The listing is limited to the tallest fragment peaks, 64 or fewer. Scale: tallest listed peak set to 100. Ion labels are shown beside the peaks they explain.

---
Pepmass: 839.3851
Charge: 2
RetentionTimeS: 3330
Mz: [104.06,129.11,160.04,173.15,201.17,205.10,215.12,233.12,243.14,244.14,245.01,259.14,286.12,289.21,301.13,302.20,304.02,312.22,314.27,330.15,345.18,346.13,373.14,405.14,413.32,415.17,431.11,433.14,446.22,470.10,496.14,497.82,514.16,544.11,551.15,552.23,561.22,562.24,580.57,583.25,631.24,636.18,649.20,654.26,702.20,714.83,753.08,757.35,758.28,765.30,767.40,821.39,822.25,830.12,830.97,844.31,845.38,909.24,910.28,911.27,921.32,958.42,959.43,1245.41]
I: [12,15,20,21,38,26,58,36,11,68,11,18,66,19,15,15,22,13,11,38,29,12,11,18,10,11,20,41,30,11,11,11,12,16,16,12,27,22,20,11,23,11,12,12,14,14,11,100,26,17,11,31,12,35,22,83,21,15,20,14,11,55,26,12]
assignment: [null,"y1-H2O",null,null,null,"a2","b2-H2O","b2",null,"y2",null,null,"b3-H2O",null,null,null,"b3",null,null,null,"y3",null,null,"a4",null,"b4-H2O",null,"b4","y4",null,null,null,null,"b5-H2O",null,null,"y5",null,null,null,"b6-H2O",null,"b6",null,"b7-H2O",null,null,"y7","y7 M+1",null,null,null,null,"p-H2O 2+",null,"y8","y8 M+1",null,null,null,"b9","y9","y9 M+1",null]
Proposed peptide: MTAEESANSPVDTTPK
Confidence: high, 99%
PTMs: none; Calculated monoisotopic mass: 1676.7563 Da; Error: -0.4 ppm; Explained intensity: 58%; Cleavages seen: 11 of 15; Source protein: Ankyrin repeat domain-containing protein 11 (Ankrd11, E9Q4F7); Position in protein: 123-138; Specificity: one end was not made by the enzyme

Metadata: The sample was taken from Mus musculus. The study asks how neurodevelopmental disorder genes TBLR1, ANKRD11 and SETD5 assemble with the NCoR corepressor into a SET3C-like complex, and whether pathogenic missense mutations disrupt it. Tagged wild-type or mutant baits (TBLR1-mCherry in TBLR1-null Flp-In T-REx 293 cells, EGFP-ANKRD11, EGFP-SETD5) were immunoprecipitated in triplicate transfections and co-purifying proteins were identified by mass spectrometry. Conditions of this sample: material: cells; treatment: bait: wild-type EGFP-ANKRD11. The peptides come from proteins digested with trypsin. Which fragmentation method? HCD. MS2 resolution: low (0.5 m/z tolerance).